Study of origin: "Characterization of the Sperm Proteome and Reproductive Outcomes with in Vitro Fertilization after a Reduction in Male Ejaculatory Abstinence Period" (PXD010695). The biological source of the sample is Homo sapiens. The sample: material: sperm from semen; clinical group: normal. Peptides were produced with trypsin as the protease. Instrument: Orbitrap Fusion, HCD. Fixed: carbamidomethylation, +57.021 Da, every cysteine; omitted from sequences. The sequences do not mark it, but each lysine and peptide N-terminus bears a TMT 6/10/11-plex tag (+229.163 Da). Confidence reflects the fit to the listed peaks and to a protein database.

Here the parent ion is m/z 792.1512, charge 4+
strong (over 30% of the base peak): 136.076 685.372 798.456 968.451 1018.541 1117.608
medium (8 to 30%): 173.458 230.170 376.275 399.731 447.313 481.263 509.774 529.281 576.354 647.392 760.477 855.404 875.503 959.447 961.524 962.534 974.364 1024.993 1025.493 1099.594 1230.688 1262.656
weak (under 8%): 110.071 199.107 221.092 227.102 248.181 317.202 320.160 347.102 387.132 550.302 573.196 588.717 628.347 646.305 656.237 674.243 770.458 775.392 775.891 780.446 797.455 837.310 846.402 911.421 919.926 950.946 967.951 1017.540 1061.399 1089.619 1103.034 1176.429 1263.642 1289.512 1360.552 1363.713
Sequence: SPDVGLYGVIPECGETYHSDLAEAK [0.99]
Modified residues: only the fixed ones; Elemental formula: C134[13C]8H219N31[15N]2O46S; Theoretical neutral mass: 3164.5742 Da; Mass error: +0.5 ppm; Source protein: Ras GTPase-activating-like protein IQGAP1 (IQGAP1, P46940); Measured neutral mass: 3164.576 Da; Stretches of unproven order: P2-D3, G14-E15
Explained peaks:
| m/z | ion |
|---|---|
| 968.451 | y15++ |
| 798.456 | b6 |
| 1018.541 | b8 |
| 685.372 | b5 |
| 136.076 | imm(Y) |
| 1117.608 | b9 |
| 962.534 | y7 |
| 1099.594 | y8 |
| 376.275 | y1 |
| 855.404 | y13++ |
| 447.313 | y2 |
| 1025.493 | y16++ isotope |
| 647.392 | y4 |
| 230.170 | cleaved tag |
| 760.477 | y5 |
| 961.524 | b7 |
| 576.354 | y3 |
| 875.503 | y6 |
| 1024.993 | y16++ |
| 1262.656 | y9 |
| 959.447 | y15-H2O++ |
| 1230.688 | b10 |
| 529.281 | b3 |
| 227.102 | internal-PE |
| 221.092 | internal-YG |
| 1363.713 | y10 |
| 775.891 | y12++ isotope |
| 628.347 | b4 |
| 1089.619 | a9 |
| 770.458 | a6 |
| 919.926 | y14++ |
| 573.196 | internal-PECGE |
| 387.132 | internal-PEC |
| 199.107 | internal-PE-CO |
| 550.302 | y8++ |
| 775.392 | y12++ |
| 320.160 | internal-YGV |
| 110.071 | imm(H) |
| 780.446 | b6-H2O |
| 846.402 | y13-H2O++ |
| 317.202 | b1 |
| 1103.034 | y18++ |
| 347.102 | internal-ECG |
| 674.243 | internal-PECGET |